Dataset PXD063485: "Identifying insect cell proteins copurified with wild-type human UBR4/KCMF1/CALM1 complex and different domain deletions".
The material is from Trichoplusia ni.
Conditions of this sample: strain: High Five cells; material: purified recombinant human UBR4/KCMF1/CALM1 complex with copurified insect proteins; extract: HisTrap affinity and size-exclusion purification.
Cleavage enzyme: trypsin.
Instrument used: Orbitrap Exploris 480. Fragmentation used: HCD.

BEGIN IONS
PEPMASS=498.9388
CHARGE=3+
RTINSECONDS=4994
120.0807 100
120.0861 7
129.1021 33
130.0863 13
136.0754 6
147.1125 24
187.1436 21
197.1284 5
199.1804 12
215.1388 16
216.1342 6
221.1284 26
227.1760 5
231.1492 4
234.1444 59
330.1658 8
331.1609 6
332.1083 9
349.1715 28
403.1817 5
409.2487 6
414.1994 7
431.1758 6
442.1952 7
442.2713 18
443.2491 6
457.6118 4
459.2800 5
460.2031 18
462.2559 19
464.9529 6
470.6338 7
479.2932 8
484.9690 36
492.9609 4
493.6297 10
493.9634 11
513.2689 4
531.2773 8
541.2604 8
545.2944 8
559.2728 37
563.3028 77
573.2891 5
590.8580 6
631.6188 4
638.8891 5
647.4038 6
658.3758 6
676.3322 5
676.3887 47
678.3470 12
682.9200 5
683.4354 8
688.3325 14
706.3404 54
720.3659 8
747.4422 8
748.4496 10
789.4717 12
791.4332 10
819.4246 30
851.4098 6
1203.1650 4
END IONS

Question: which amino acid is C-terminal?
It is lysine (K).

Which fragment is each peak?
y(1) 147.1125
y(2) 234.1444
y(3) 349.1715
y(4) 462.2559
y(5) 563.3028
y(6) 676.3887
y(7) 789.4717
b(2) 216.1342
b(4) 460.2031
b(5) 559.2728
b(6) 706.3404
b(7) 819.4246
y(1)-H2O 129.1021
y(1)-NH3 130.0863
y(3)-H2O 331.1609
y(5)-H2O 545.2944
y(6)-H2O 658.3758
b(4)-H2O 442.1952
b(5)-H2O 541.2604
b(6)-H2O 688.3325
a(5) 531.2773
a(6) 678.3470
a(7) 791.4332
int(IT-CO) 187.1436
int(IT-H2O) 197.1284
int(LI-CO) 199.1804
int(IT) 215.1388
int(LI) 227.1760
int(TLD) 330.1658
int(SED) 332.1083
int(SEDV) 431.1758
int(ITLD) 443.2491
imm(F) 120.0807

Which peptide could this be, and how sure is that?
KSEDVFLITLDSK
Certainty: 99%

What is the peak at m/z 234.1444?
Peak at m/z 234.1444, assigned y(2): the last 2 residues (SK), charge 1+.

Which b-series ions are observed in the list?
b2, b4, b5, b6 and b7.

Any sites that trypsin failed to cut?
The enzyme failed to cut after K1, giving a count of 1.

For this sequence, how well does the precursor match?
The calculated value is m/z 498.9399, and the resulting error is -2.1 ppm.